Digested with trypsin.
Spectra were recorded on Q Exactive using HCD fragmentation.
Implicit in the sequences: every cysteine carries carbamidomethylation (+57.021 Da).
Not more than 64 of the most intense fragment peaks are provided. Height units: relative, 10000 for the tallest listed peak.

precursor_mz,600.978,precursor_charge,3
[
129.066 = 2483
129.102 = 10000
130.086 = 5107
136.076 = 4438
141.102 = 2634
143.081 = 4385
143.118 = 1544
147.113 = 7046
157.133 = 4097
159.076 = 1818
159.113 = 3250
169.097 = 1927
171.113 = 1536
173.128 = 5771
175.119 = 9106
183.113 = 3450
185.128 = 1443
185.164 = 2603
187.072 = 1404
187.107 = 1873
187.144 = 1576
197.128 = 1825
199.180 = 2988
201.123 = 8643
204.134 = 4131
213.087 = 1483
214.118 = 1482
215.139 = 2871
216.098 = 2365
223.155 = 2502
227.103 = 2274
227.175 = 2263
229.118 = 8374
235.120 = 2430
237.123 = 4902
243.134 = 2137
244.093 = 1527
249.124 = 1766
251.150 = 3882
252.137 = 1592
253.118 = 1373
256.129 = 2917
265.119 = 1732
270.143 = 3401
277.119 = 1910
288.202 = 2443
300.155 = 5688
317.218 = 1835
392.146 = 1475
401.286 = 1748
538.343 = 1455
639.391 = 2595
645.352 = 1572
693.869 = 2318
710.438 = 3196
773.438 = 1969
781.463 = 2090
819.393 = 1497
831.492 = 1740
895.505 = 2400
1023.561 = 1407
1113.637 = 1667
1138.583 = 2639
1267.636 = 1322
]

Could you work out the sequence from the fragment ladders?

The precursor at m/z 600.978, charge 3+, has a neutral mass of 1799.912 Da.

y ions in order from the C-terminus, measured from water plus a proton (19.018):
y1 175.119: +156.101 = R
y2 288.202: +113.083 = L/I
y3 401.286: +113.084 = L/I
y4 538.343: +137.057 = H
y5 639.391: +101.048 = T
y6 710.438: +71.047 = A
y7 781.463: +71.025 = A
y8 895.505: +114.042 = N
y9 1023.561: +128.056 = Q
y10 1138.583: +115.022 = D
y11 1267.636: +129.053 = E
Last y ion to MH+: 533.28 = residues not identified by this step

These singly charged ions give only part of the sequence: (533.28 Da)EDQNAATHLLR. L is written for L/I.

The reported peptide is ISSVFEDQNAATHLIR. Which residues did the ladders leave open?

The gap of 533.28 is ISSVF, calculated 533.285.
Whole peptide: calculated 1799.917 Da, measured 1799.912.

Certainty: high, 99%
Fragment ions: 175.119: y1, 288.202: y2, 401.286: y3, 538.343: y4, 639.391: y5, 710.438: y6, 781.463: y7, 895.505: y8, 1023.561: y9, 1138.583: y10, 1267.636: y11, 201.123: b2, 183.113: b2-H2O, 270.143: b3-H2O, 173.128: a2, 392.146: internal FED